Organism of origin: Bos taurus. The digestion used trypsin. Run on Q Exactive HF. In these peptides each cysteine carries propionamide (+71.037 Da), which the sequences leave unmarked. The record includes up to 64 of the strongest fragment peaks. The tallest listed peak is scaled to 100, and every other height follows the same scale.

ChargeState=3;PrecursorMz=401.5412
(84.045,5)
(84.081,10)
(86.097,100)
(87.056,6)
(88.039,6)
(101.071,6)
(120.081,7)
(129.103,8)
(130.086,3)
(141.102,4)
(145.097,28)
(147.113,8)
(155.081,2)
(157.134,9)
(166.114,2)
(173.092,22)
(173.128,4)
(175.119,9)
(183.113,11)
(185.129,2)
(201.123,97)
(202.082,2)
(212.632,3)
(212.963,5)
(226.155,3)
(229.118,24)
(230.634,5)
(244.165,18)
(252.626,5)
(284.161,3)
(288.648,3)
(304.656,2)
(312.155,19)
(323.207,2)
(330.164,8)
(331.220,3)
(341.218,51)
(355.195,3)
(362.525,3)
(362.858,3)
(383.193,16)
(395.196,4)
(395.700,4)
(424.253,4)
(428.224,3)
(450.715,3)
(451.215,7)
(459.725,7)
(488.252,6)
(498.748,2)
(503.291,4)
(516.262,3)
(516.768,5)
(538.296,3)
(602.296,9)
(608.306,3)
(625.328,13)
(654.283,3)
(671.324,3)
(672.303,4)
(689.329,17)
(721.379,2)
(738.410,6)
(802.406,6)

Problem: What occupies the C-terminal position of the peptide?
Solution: Lysine (K).

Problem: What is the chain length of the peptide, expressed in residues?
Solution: Length: 11 residues.

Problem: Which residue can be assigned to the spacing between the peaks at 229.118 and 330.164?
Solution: Gap of 101.046 observed, consistent with residue mass 101.048 for threonine (T).

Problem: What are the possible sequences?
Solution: DLTALSNM(ox)PPK, probability 99%

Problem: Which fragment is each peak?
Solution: 147.113: y1+ +K, 244.165: y2+ +P, 341.218: y3+ +P, 488.252: y4+ +M(ox), 602.296: y5+ +N, 689.329: y6+ +S, 802.406: y7+ +L, 229.118: b2+ +DL, 330.164: b3+ +T, 129.103: y1-H2O+, 130.086: y1-NH3+, 226.155: y2-H2O+, 323.207: y3-H2O+, 424.253: y4-CH4SO+, 538.296: y5-CH4SO+, 625.328: y6-CH4SO+, 671.324: y6-H2O+, 672.303: y6-NH3+, 738.410: y7-CH4SO+, 428.224: y8-H2O++, 312.155: b3-H2O+, 383.193: b4-H2O+, 88.039: a1+, 201.123: a2+, 145.097: internal-TA-CO, 155.081: internal-TA-H2O, 157.134: internal-AL-CO, 173.092: internal-TA, 185.129: internal-AL, 202.082: internal-SN, 84.081: imm K-NH3, 86.097: imm L/I, 87.056: imm N

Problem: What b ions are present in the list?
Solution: b2 and b3.